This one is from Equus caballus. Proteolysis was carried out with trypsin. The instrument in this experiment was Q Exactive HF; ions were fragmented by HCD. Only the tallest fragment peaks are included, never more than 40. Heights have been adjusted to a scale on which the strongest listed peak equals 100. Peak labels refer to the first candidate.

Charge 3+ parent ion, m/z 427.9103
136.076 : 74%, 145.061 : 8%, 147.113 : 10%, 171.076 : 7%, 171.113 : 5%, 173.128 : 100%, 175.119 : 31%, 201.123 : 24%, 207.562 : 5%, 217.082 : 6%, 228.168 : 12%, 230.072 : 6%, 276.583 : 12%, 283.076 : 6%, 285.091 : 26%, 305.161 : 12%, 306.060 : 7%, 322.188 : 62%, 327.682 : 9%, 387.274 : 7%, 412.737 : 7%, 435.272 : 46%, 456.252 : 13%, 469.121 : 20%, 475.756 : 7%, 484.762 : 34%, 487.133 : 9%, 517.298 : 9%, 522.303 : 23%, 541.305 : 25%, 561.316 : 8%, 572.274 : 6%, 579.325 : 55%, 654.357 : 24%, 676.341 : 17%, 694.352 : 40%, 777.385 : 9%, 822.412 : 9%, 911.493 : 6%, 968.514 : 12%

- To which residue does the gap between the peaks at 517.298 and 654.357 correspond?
  The gap comes to 137.059. The residue that fits is histidine (H), residue mass 137.059.

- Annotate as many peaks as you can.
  {"147.113": "y1 +K", "517.298": "y4 +EQL", "654.357": "y5 +H", "327.682": "y5++", "412.737": "y7++ +GI", "911.493": "y8 +S", "456.252": "y8++", "968.514": "y9 +G", "484.762": "y9++", "541.305": "y10++ +L", "201.123": "b2 +SL", "475.756": "y9-H2O++", "173.128": "a2"}

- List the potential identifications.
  {"SLLGSGIHEQLK": "99%"}

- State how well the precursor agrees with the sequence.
  Using the theoretical m/z of 427.9102, one obtains an error of +0.2 ppm.

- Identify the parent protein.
  Prominin 1 (PROM1, A0A9L0TQC0), residues 226 to 237.

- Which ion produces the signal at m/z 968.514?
  The m/z 968.514 peak is y9, meaning the last 9 residues (GSGIHEQLK), charge 1+.